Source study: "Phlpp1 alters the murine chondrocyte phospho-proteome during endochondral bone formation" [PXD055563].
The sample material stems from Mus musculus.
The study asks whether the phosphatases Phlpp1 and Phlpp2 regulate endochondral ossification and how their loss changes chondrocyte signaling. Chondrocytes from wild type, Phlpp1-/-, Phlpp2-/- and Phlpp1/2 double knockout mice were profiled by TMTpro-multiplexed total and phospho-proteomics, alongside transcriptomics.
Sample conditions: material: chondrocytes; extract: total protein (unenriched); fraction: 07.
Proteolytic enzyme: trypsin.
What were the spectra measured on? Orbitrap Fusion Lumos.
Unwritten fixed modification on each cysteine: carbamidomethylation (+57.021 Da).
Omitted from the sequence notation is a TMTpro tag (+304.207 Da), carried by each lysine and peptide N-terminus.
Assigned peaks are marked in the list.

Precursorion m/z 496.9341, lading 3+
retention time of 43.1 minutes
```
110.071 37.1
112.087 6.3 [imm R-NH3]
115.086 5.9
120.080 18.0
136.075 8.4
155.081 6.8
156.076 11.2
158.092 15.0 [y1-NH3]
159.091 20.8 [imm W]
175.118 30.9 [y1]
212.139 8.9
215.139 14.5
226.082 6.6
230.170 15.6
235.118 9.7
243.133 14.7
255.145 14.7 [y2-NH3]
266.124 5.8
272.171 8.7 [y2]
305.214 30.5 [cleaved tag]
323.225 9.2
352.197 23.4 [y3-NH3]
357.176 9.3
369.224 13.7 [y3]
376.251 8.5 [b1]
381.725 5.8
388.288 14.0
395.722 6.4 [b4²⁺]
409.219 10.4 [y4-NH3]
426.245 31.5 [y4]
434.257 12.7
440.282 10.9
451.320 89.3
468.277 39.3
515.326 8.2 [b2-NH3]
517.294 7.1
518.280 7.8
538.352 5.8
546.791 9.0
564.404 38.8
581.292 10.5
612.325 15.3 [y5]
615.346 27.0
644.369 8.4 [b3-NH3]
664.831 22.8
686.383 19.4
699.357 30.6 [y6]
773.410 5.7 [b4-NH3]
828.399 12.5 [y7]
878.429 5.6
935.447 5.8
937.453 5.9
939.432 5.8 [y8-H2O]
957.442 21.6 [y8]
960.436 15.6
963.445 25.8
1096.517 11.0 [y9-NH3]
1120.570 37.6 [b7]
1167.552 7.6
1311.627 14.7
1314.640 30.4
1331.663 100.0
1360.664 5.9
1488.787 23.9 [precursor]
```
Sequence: AREESWGPPR
Assignment confidence: 99%
Alternatives: n/a
Modified residues: only the fixed ones
Formula: C59[13C]7H102N18[15N]2O19
Calculated mass: 1487.7806 Da
Mass error: -0.1 ppm
Intensity explained: 36%
Bonds covered: 9 of 9
Organism: Mus musculus
Precursor neutral mass: 1487.780 Da